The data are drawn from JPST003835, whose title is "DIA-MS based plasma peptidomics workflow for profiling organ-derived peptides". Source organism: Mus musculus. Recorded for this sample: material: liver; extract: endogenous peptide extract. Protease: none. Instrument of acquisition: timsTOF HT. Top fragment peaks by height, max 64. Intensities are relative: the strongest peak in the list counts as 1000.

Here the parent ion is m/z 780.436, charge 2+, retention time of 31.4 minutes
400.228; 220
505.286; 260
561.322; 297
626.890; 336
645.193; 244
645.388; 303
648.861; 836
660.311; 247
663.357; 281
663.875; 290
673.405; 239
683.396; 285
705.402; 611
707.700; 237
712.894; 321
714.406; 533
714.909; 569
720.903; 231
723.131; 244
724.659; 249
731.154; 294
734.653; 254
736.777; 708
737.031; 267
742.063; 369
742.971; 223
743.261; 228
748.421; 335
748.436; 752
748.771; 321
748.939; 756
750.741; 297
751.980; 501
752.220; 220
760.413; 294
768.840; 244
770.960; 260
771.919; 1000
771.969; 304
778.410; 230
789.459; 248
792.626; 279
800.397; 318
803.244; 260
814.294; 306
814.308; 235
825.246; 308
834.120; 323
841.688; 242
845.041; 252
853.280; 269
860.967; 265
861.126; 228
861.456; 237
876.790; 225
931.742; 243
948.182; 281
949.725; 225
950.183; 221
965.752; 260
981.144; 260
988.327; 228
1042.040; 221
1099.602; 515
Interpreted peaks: y6 (645.388) | b12-H2O++ (648.861) | b13-H2O++ (705.402) | b13++ (714.406) | b13++ 13C (714.909) | prec-CH4SO++ (748.436) | prec-CH4SO++ 13C (748.939) | y7 (760.413) | prec-NH3++ (771.919) | b10 (1099.602)
Peptide matches:
1. VRM(ox)NVLADALKSIN | 0.90
Mods: oxidation on M3; Molecular formula: C66H118N20O21S; Theoretical neutral mass: 1558.8501 Da; Bond coverage: 4 of 13; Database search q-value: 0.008; Protein: Small ribosomal subunit protein uS8 (Rps15a, P62245); Residues: 2-15; Protein's organism: Mus musculus; Neutral mass: 1558.857 Da; Stretches of unproven order: V1-A7, A9-L10, K11-I13